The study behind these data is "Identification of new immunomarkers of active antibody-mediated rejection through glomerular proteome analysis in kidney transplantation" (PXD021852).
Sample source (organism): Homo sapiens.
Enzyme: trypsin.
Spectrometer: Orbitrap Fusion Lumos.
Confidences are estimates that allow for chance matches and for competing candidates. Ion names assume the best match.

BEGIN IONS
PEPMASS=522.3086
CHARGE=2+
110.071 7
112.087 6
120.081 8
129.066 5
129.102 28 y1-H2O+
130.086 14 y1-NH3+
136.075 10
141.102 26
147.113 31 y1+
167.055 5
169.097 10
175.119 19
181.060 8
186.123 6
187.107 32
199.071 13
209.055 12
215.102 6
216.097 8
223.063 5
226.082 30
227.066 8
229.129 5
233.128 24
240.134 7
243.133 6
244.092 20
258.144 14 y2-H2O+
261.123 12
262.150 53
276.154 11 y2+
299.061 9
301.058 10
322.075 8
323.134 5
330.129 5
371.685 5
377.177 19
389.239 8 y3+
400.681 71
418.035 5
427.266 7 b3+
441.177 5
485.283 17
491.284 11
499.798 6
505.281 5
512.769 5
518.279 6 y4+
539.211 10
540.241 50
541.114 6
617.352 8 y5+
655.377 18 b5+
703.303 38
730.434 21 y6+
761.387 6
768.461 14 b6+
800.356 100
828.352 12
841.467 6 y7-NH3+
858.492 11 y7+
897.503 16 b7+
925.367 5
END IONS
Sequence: K[Carbamidomethyl]QLVEIEK
Probability correct: 85%
Other candidates: something unlisted, 15%
Theoretical neutral mass: 1042.6023 Da | Error: +0.4 ppm | Bond coverage: 7 of 7 | Neutral mass: 1042.603 Da